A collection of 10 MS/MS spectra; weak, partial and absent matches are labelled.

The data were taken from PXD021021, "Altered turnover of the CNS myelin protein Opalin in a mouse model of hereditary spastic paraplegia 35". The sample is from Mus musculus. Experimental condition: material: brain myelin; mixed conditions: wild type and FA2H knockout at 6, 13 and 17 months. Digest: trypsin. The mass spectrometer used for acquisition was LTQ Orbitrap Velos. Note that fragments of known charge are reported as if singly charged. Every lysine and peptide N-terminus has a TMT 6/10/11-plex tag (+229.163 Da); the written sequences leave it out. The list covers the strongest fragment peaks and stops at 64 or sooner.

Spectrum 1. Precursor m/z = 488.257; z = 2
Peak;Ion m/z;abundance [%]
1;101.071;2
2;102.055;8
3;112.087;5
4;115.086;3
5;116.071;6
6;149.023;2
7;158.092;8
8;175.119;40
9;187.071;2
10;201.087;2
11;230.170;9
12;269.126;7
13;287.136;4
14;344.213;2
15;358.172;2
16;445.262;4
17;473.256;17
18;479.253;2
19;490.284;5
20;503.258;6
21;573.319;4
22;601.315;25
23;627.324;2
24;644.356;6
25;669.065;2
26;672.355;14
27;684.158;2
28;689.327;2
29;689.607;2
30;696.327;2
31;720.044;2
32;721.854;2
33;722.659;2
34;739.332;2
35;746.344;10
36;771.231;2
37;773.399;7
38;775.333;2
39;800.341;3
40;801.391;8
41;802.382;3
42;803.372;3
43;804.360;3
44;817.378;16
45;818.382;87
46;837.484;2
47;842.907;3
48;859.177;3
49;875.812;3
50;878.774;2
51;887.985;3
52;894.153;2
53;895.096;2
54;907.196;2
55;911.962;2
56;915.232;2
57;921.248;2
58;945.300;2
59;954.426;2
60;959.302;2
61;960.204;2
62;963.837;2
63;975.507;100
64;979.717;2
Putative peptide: GGEQAER
How sure: moderate, 75%
Alternatives: none
Fragment annotation:
175.119 y1
503.258 y4
689.327 y6
344.213 b2
473.256 b3
601.315 b4
672.355 b5
801.391 b6
158.092 y1-NH3
287.136 y2-NH3
358.172 y3-NH3
445.262 a3
573.319 a4
644.356 a5
773.399 a6
479.253 p-H2O^2
975.507 p
101.071 Q immonium
102.055 E immonium
112.087 R-NH3 immonium
230.170 intact tag

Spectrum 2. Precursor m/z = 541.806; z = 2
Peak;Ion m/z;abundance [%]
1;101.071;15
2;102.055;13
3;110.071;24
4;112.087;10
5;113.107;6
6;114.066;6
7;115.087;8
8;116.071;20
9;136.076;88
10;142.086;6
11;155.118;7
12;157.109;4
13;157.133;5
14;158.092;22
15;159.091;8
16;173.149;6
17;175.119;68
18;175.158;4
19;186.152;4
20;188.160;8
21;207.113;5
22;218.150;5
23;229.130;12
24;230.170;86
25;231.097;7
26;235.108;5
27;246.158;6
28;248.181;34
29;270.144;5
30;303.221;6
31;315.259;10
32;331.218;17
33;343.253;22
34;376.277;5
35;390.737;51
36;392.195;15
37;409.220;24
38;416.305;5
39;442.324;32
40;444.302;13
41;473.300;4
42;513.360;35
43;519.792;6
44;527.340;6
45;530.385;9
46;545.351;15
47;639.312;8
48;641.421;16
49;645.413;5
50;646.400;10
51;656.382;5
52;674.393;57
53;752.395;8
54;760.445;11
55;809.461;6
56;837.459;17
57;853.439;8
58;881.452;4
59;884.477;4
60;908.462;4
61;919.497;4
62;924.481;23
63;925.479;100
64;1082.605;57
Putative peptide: TITEYAR
How sure: moderate, 80%
Alternatives: none
Fragment annotation:
175.119 y1
246.158 y2
409.220 y3
639.312 y5
752.395 y6
331.218 b1
444.302 b2
545.351 b3
674.393 b4
837.459 b5
157.109 y1-H2O
158.092 y1-NH3
229.130 y2-NH3
392.195 y3-NH3
527.340 b3-H2O
656.382 b4-H2O
303.221 a1
416.305 a2
646.400 a4
809.461 a5
1082.605 p
102.055 E immonium
112.087 R-NH3 immonium
136.076 Y immonium
230.170 intact tag

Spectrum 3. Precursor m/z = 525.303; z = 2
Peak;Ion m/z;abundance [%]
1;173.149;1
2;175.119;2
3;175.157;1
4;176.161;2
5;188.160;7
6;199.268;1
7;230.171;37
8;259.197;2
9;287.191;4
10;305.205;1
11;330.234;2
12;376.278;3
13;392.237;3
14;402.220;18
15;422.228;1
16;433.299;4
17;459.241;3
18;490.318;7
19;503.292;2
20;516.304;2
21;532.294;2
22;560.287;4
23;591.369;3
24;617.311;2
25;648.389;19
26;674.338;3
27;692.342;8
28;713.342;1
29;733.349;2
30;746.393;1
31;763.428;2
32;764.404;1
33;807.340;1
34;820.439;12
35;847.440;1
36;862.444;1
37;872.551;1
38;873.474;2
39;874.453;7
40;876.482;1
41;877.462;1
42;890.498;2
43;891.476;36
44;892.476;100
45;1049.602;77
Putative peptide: GDGTGGK
How sure: high, 85%
Alternatives: none
Fragment annotation:
376.278 y1
433.299 y2
490.318 y3
591.369 y4
648.389 y5
287.191 b1
402.220 b2
459.241 b3
560.287 b4
617.311 b5
674.338 b6
746.393 y6-NH3
259.197 a1
532.294 a4
516.304 p-H2O^2
1049.602 p
230.171 intact tag

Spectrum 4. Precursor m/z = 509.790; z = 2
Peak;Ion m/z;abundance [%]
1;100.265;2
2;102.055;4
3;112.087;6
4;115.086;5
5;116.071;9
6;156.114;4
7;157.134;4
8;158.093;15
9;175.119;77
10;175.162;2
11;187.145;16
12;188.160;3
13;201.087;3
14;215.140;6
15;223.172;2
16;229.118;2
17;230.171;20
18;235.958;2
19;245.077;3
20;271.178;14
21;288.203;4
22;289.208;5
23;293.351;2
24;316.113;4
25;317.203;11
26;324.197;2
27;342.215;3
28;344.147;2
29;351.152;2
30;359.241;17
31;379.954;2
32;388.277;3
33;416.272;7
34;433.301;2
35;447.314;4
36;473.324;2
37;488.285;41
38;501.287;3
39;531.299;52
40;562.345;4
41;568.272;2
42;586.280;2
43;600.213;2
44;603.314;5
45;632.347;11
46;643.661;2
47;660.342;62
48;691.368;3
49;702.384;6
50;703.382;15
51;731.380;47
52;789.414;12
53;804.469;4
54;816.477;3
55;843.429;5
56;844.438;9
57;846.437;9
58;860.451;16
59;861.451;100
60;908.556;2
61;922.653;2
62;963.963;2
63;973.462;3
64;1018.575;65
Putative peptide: SVDEALR
How sure: high, 90%
Alternatives: none
Fragment annotation:
175.119 y1
288.203 y2
359.241 y3
488.285 y4
603.314 y5
702.384 y6
317.203 b1
416.272 b2
531.299 b3
660.342 b4
731.380 b5
158.093 y1-NH3
271.178 y2-NH3
342.215 y3-NH3
586.280 y5-NH3
289.208 a1
388.277 a2
632.347 a4
703.382 a5
1018.575 p
201.087 internal EA
245.077 internal DE
316.113 internal DEA
344.147 internal VDE
102.055 E immonium
112.087 R-NH3 immonium
230.171 intact tag

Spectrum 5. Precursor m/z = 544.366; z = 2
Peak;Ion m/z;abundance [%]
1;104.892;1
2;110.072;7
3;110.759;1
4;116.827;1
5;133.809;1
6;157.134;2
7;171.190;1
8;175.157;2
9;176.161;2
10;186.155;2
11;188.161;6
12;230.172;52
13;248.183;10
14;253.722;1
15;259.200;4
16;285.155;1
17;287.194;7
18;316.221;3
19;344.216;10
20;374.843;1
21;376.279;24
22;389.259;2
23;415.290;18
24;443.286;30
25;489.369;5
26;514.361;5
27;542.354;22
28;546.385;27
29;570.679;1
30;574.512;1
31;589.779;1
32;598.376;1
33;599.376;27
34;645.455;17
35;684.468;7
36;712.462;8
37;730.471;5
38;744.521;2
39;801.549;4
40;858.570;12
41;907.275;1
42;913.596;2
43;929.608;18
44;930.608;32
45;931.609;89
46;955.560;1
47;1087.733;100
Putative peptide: GGVVGIK
How sure: high, 90%
Alternatives: none
Fragment annotation:
376.279 y1
489.369 y2
546.385 y3
645.455 y4
744.521 y5
801.549 y6
287.194 b1
344.216 b2
443.286 b3
542.354 b4
599.376 b5
712.462 b6
259.200 a1
316.221 a2
415.290 a3
514.361 a4
684.468 a6
1087.733 p
230.172 intact tag

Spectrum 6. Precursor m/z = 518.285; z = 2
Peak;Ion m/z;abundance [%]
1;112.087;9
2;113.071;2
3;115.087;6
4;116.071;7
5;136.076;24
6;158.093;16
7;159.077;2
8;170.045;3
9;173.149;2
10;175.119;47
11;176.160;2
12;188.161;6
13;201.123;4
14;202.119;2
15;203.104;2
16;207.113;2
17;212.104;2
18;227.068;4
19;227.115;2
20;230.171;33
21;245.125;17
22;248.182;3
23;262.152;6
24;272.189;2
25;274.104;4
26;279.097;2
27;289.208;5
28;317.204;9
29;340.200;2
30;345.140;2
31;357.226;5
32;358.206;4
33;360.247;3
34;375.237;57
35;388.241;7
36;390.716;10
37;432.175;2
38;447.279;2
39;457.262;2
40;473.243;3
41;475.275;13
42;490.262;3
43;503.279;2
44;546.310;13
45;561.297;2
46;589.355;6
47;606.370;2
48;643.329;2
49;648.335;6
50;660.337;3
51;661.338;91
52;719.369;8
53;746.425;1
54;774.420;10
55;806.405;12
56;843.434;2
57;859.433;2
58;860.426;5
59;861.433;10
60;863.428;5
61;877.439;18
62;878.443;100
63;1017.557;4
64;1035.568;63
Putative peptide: SASADLSR
How sure: high, 95%
Alternatives: none
Fragment annotation:
175.119 y1
262.152 y2
375.237 y3
490.262 y4
561.297 y5
648.335 y6
719.369 y7
317.204 b1
388.241 b2
475.275 b3
546.310 b4
661.338 b5
774.420 b6
158.093 y1-NH3
245.125 y2-NH3
357.226 y3-H2O
358.206 y3-NH3
457.262 b3-H2O
643.329 b5-H2O
289.208 a1
360.247 a2
447.279 a3
746.425 a6
1035.568 p
159.077 internal AS
201.123 internal LS
274.104 internal SAD
345.140 internal ASAD
112.087 R-NH3 immonium
230.171 intact tag

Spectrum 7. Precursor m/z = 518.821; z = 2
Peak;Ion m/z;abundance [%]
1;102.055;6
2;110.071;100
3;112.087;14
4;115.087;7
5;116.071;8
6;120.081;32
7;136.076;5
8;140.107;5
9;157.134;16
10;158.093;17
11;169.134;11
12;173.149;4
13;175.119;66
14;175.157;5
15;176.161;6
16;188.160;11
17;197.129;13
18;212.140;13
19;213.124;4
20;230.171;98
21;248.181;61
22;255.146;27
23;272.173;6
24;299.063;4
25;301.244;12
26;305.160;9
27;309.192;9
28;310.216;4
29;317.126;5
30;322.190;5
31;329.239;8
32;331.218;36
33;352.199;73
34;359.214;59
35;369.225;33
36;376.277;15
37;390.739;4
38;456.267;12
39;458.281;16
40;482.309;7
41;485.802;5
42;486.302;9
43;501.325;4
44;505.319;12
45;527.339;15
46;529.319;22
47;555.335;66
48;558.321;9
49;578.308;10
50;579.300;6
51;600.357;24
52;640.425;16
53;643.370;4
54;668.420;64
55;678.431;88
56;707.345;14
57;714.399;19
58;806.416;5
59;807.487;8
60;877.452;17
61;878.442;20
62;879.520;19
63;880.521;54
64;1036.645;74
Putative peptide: EPVLPPR
How sure: high, 85%
Alternatives: none
Fragment annotation:
175.119 y1
272.173 y2
369.225 y3
482.309 y4
678.431 y6
359.214 b1
456.267 b2
555.335 b3
668.420 b4
158.093 y1-NH3
255.146 y2-NH3
352.199 y3-NH3
331.218 a1
527.339 a3
640.425 a4
1036.645 p
310.216 internal PVL
102.055 E immonium
112.087 R-NH3 immonium
230.171 intact tag

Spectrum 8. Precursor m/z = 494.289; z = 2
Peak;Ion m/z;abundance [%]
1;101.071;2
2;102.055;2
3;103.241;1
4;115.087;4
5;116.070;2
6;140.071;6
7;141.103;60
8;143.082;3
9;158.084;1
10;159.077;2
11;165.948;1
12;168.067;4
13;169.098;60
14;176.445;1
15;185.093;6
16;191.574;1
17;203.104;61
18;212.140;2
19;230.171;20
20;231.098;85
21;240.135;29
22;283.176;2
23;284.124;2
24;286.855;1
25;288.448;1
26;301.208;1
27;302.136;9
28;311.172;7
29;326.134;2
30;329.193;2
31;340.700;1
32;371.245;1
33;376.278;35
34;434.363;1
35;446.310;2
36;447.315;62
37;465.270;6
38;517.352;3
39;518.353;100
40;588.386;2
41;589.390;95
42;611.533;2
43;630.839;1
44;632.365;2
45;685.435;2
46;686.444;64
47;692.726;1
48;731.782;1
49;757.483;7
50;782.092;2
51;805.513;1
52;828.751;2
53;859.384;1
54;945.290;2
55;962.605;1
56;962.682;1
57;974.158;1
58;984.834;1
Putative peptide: no confident match

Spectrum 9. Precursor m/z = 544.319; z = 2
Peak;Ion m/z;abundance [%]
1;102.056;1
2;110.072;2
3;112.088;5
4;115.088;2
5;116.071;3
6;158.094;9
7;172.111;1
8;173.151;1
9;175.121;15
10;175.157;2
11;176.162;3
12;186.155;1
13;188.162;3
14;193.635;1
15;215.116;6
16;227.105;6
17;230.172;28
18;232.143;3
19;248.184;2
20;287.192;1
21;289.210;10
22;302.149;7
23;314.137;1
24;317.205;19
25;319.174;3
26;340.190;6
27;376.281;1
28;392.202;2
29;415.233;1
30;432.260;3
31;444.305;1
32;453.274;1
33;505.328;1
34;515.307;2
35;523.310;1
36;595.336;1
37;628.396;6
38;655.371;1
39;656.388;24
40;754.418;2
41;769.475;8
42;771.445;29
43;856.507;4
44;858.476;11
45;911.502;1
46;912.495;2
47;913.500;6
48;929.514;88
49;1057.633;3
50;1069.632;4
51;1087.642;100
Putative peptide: SPEIISGR
How sure: moderate, 80%
Alternatives: none
Fragment annotation:
175.121 y1
232.143 y2
319.174 y3
432.260 y4
771.445 y7
317.205 b1
656.388 b4
769.475 b5
856.507 b6
158.094 y1-NH3
215.116 y2-NH3
302.149 y3-NH3
415.233 y4-NH3
754.418 y7-NH3
289.210 a1
515.307 a3
628.396 a4
1087.642 p
340.190 internal PEI
453.274 internal PEII
102.056 E immonium
112.088 R-NH3 immonium
230.172 intact tag

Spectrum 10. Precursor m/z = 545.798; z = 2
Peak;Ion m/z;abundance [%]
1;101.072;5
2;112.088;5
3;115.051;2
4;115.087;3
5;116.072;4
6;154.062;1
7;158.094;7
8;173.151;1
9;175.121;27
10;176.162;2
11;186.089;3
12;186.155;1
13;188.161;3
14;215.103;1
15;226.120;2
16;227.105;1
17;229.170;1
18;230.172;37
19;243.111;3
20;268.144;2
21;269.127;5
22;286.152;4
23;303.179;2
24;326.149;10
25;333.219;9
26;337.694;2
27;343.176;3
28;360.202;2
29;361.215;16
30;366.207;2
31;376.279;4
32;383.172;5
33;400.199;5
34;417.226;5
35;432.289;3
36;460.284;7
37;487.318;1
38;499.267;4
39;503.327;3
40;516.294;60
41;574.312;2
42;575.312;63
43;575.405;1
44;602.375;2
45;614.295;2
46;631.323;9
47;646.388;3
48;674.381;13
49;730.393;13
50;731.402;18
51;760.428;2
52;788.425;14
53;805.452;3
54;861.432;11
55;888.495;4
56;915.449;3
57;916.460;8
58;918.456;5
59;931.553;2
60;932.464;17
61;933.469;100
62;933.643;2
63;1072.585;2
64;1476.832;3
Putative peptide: MVDVGGQR
How sure: very high, 98%
Alternatives: none
Fragment annotation:
175.121 y1
303.179 y2
360.202 y3
417.226 y4
516.294 y5
631.323 y6
730.393 y7
361.215 b1
460.284 b2
575.312 b3
674.381 b4
731.402 b5
788.425 b6
158.094 y1-NH3
286.152 y2-NH3
343.176 y3-NH3
400.199 y4-NH3
499.267 y5-NH3
614.295 y6-NH3
333.219 a1
432.289 a2
646.388 a4
760.428 a6
115.051 internal GG
186.089 internal GQ
215.103 internal VD
243.111 internal GGQ
101.072 Q immonium
112.088 R-NH3 immonium
230.172 intact tag